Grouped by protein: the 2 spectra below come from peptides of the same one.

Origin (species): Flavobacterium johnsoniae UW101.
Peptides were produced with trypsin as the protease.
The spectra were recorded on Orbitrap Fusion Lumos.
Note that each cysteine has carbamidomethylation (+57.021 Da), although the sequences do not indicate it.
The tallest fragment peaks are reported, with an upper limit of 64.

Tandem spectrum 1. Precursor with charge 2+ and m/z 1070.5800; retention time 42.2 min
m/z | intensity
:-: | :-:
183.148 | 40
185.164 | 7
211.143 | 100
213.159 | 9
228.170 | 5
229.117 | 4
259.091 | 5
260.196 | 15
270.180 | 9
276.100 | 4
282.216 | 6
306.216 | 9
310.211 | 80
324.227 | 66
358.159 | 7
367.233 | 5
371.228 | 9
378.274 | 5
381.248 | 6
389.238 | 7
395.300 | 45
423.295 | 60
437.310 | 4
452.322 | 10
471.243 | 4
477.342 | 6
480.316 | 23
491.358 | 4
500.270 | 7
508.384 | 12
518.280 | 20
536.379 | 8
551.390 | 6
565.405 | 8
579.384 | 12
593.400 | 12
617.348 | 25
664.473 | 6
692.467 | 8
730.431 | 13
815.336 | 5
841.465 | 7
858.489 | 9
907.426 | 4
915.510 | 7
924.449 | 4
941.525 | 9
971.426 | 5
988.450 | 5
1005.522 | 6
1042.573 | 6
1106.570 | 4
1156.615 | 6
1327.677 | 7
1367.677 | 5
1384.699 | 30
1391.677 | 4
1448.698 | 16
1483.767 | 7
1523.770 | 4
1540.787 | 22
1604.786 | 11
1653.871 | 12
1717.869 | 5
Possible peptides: {"LPLVLGVGGNNTM(+15.99)QIVEELK": "confident"}
What each peak is:
183.148,a2
185.164,internal-LV-CO
211.143,b2
213.159,internal-LV
229.117,internal-VE
259.091,internal-EE
260.196,y2
270.180,internal-VLG
276.100,internal-M(+15.99)Q
306.216,b3-H2O
310.211,internal-PLV
324.227,b3
358.159,internal-VEE
371.228,y3-H2O
389.238,y3
395.300,a4
423.295,b4
471.243,internal-IVEE
480.316,internal-PLVLG
500.270,y4-H2O
508.384,a5
518.280,y4
536.379,b5
565.405,a6
579.384,internal-PLVLGV
593.400,b6
617.348,y5
664.473,a7
692.467,b7
730.431,y6
841.465,y7-NH3
858.489,y7
941.525,y8-CH4SO
1005.522,y8
1042.573,y9-CH4SO
1106.570,y9
1156.615,y10-CH4SO
1327.677,y12-CH4SO
1384.699,y13-CH4SO
1391.677,y12
1448.698,y13
1483.767,y14-CH4SO
1540.787,y15-CH4SO
1604.786,y15
1653.871,y16-CH4SO
1717.869,y16

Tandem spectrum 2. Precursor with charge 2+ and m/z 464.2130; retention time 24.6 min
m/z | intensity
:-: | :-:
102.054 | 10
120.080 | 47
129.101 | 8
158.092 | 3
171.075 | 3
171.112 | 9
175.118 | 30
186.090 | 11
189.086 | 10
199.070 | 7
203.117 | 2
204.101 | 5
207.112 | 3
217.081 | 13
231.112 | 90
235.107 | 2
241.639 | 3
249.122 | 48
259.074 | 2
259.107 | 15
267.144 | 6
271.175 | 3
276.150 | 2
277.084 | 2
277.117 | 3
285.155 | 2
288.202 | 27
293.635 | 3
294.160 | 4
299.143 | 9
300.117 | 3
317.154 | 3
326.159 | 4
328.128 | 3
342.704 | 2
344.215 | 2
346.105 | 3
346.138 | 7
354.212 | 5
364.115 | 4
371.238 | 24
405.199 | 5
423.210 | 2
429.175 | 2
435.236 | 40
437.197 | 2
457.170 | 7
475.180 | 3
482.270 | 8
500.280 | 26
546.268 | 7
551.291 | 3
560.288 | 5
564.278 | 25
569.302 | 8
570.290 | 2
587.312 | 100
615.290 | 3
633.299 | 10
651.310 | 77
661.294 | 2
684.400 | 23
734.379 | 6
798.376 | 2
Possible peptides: {"EFSEM(+15.99)IR": "confident"}
What each peak is:
102.054,a1
120.080,imm. F
158.092,y1-NH3
175.118,y1
189.086,internal-SE-CO
199.070,internal-SE-H2O
207.112,internal-FS-CO
217.081,internal-SE
235.107,internal-FS
249.122,a2
259.074,internal-EM(+15.99)-H2O
259.107,b2-H2O
271.175,y2-NH3
277.084,internal-EM(+15.99)
277.117,b2
288.202,y2
294.160,y5-CH4SO++
317.154,y5-H2O++
326.159,y5++
346.105,internal-SEM(+15.99)-H2O
346.138,b3-H2O
364.115,internal-SEM(+15.99)
371.238,y3-CH4SO
435.236,y3
475.180,b4-H2O
500.280,y4-CH4SO
546.268,y4-H2O
564.278,y4
587.312,y5-CH4SO
633.299,y5-H2O
651.310,y5
734.379,y6-CH4SO
798.376,y6

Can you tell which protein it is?
4-hydroxy-tetrahydrodipicolinate synthase (dapA, A5FE82).

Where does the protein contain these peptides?
LPLVLGVGGNNTMQIVEELK (73-92), EFSEMIR (216-222).

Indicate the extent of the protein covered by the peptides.
27 of 293 residues, which is 9%.